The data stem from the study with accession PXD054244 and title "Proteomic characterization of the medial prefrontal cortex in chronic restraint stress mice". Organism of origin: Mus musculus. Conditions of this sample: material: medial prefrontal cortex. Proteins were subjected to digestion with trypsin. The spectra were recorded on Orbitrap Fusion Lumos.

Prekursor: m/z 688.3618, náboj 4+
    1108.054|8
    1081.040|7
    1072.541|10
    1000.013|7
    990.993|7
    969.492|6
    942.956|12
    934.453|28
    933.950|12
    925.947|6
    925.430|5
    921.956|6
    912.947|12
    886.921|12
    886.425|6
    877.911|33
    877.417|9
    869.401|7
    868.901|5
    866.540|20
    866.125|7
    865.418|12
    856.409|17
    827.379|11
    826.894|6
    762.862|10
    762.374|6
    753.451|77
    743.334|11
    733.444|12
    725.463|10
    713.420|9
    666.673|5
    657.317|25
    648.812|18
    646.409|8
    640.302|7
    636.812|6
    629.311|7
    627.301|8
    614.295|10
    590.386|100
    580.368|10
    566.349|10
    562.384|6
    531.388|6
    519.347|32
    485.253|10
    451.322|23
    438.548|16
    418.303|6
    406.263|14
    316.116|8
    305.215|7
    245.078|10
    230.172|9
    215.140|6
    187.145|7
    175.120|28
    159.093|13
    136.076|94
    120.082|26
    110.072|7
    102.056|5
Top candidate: (tmtpro)-TLAYIITELDEREREEFYR
Match confidence: very likely
Mods: a TMTpro tag on the N-terminus
Formula: C117[13C]7H193N29[15N]2O39
Calculated monoisotopic mass: 2749.4247 Da
Mass error: -2.4 ppm
Identified fragments:
    1108.054|8 y17-NH3^2
    1081.040|7 y16^2
    1072.541|10 ?
    1000.013|7 ?
    990.993|7 y15-NH3^2
    969.492|6 ?
    942.956|12 y14^2
    934.453|28 y14-NH3^2
    933.950|12 y14-H2O^2
    925.947|6 ?
    925.430|5 ?
    921.956|6 ?
    912.947|12 ?
    886.921|12 y13^2 M+1
    886.425|6 y13^2
    877.911|33 y13-NH3^2
    877.417|9 y13-H2O^2
    869.401|7 ?
    868.901|5 ?
    866.540|20 b5
    866.125|7 ?
    865.418|12 ?
    856.409|17 ?
    827.379|11 y12-NH3^2
    826.894|6 y12-H2O^2
    762.862|10 y11-NH3^2
    762.374|6 y11-H2O^2
    753.451|77 b4
    743.334|11 y5
    733.444|12 ?
    725.463|10 ?
    713.420|9 ?
    666.673|5 y15^3
    657.317|25 y9^2
    648.812|18 y9-NH3^2
    646.409|8 ?
    640.302|7 ?
    636.812|6 ?
    629.311|7 ?
    627.301|8 ?
    614.295|10 y4
    590.386|100 b3
    580.368|10 ?
    566.349|10 ?
    562.384|6 a3
    531.388|6 ?
    519.347|32 b2
    485.253|10 y3
    451.322|23 ?
    438.548|16 y9^3
    418.303|6 ?
    406.263|14 b1
    316.116|8 ?
    305.215|7 whole tag
    245.078|10 int. DE
    230.172|9 ?
    215.140|6 int. IT
    187.145|7 int. IT-CO
    175.120|28 y1
    159.093|13 ?
    136.076|94 immonium Y
    120.082|26 immonium F
    110.072|7 ?
    102.056|5 immonium E